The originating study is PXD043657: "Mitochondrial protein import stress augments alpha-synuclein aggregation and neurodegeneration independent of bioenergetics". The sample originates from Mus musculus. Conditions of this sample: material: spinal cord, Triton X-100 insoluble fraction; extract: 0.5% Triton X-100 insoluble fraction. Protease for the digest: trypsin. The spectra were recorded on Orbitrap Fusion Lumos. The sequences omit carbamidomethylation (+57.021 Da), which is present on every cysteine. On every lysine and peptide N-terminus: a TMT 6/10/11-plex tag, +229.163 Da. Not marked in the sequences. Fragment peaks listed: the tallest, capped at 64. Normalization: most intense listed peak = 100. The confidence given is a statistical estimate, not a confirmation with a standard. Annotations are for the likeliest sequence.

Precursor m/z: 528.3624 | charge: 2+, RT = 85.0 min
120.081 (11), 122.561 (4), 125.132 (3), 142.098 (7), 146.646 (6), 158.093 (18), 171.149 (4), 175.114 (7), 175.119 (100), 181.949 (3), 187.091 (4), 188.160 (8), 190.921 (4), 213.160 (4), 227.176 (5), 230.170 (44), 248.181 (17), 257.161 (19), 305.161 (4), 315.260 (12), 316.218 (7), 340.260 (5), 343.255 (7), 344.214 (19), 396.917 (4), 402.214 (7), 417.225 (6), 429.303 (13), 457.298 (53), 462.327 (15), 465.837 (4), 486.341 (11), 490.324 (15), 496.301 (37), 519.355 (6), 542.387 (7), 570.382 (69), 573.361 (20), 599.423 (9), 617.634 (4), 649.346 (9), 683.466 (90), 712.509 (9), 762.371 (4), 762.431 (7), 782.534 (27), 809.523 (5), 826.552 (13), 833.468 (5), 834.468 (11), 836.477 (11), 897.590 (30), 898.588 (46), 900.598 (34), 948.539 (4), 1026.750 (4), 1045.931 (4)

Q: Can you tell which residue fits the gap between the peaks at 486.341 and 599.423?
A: Gap: 113.082 | Match: leucine or isoleucine (L/I) | Residue mass: 113.084

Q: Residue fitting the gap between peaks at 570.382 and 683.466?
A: The spacing of 113.084 matches leucine or isoleucine (L/I), whose residue mass is 113.084.

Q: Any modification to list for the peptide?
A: Modifications to report: none.

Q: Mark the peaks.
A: y1 = 175.119; y4 = 486.341; y5 = 599.423; y6 = 712.509; b1 = 344.214; b2 = 457.298; b3 = 570.382; b4 = 683.466; b5 = 782.534; y1-NH3 = 158.093; y2-NH3 = 257.161; a1 = 316.218; a2 = 429.303; a3 = 542.387; precursor-H2O^2 = 519.355; internal-LV = 213.160; internal-LI = 227.176; internal-LIL = 340.260; tag ion = 230.170

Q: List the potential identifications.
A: NLILVVR, probability 0.99